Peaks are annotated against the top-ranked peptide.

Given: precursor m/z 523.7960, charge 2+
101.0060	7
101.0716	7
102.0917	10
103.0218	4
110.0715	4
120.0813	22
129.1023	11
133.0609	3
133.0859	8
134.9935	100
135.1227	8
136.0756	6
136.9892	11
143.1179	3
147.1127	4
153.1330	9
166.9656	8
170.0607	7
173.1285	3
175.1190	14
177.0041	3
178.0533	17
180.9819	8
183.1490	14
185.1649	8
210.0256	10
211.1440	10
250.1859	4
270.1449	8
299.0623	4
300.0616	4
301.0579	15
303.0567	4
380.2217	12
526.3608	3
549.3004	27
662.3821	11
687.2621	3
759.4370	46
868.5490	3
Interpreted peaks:
y1: 175.12
y5: 549.30
y6: 662.38
y7: 759.44
y7++: 380.22
b3-H2O: 270.14
Proposed peptide: SSLPLSISSR - very likely
PTMs: none
Matched intensity: 25%
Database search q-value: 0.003
Taxon: Mus musculus
Measured neutral mass: 1045.577 Da
Residues the ladder does not order: S1-L3, S6-S9

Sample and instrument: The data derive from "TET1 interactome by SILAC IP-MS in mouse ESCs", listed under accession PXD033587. The material is from Mus musculus. The enzyme used for digestion was trypsin. Fragmentation: HCD; instrument: LTQ Orbitrap Velos.